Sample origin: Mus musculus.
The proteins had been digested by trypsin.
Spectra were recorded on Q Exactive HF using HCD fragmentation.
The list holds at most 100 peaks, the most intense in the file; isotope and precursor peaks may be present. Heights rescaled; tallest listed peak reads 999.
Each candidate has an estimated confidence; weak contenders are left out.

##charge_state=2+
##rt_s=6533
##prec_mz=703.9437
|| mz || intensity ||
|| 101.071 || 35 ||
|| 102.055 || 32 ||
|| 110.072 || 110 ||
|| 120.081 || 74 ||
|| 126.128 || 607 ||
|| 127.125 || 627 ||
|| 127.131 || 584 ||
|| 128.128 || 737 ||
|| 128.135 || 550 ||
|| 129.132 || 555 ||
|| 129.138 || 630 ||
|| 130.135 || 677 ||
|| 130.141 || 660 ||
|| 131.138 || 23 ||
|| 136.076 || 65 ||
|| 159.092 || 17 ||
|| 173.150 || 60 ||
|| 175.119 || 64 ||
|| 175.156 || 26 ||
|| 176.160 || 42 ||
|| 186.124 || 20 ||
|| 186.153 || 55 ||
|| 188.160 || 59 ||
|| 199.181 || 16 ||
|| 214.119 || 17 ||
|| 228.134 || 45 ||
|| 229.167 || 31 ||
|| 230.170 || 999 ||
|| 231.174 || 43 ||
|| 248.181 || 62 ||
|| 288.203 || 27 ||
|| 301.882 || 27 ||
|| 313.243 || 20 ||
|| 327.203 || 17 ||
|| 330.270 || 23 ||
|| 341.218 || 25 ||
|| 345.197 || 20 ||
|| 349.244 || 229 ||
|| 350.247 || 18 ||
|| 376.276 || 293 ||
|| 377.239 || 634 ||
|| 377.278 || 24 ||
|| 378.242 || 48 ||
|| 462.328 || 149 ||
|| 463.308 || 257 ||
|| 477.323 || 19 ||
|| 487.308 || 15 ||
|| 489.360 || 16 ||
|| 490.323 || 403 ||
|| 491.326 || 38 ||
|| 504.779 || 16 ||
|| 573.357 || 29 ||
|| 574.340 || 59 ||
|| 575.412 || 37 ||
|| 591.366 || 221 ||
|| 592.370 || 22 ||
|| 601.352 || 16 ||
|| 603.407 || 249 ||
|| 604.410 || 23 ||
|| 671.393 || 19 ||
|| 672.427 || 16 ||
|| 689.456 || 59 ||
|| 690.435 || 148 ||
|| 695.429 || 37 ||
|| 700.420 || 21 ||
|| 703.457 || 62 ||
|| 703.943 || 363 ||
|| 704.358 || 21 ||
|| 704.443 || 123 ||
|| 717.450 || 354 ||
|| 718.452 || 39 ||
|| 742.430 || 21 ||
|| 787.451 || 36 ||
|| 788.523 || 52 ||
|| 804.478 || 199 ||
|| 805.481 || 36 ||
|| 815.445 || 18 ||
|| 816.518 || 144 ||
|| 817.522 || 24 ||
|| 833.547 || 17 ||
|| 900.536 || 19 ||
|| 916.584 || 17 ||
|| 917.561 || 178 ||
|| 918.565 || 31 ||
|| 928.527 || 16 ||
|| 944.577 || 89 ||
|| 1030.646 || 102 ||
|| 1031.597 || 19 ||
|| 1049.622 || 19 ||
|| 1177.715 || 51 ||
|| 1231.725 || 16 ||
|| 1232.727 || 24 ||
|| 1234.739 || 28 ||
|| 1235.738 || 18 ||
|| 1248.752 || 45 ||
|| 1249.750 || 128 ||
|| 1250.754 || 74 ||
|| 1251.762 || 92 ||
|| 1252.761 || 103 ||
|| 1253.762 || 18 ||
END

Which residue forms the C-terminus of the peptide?
Lysine, i.e. K.

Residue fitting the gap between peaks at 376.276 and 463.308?
Gap of 87.032 observed, consistent with residue mass 87.032 for serine (S).

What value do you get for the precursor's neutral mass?
The expression (m/z − 1.00728) × 2 evaluates to 1405.873 Da.

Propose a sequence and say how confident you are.
[TMT6plex]-FILNVQSK[TMT6plex]
Match confidence: 99%
Could also be: -

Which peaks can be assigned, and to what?
376.276 = y1, 463.308 = y2, 591.366 = y3, 690.435 = y4, 804.478 = y5, 917.561 = y6, 1030.646 = y7, 377.239 = b1, 490.323 = b2, 603.407 = b3, 717.450 = b4, 816.518 = b5, 944.577 = b6, 573.357 = y3-H2O, 574.340 = y3-NH3, 672.427 = y4-H2O, 787.451 = y5-NH3, 900.536 = y6-NH3, 700.420 = b4-NH3, 349.244 = a1, 462.328 = a2, 575.412 = a3, 689.456 = a4, 788.523 = a5, 916.584 = a6, 695.429 = parent-NH3(2+), 703.943 = parent(2+), 186.124 = internal NV-CO, 214.119 = internal NV, 228.134 = internal LN, 327.203 = internal LNV, 341.218 = internal ILN, 101.071 = immonium Q, 120.081 = immonium F, 230.170 = intact tag, 126.128 = reporter ion, 127.125 = reporter ion, 127.131 = reporter ion, 128.128 = reporter ion, 128.135 = reporter ion, 129.132 = reporter ion, 129.138 = reporter ion, 130.135 = reporter ion, 130.141 = reporter ion, 131.138 = reporter ion, 231.174 = intact tag iso1, 350.247 = a1 iso1, 377.278 = y1 iso1, 378.242 = b1 iso1, 491.326 = b2 iso1, 592.370 = y3 iso1, 604.410 = b3 iso1, 704.443 = parent(2+) iso1, 718.452 = b4 iso1, 805.481 = y5 iso1, 817.522 = b5 iso1, 918.565 = y6 iso1

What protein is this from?
Titin (Ttn, A2ASS6), residues 34182 to 34189.

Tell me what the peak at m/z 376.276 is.
Identity of m/z 376.276: y1 - the last residue (K), charge 1+.

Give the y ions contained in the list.
y1, y2, y3, y4, y5, y6 and y7.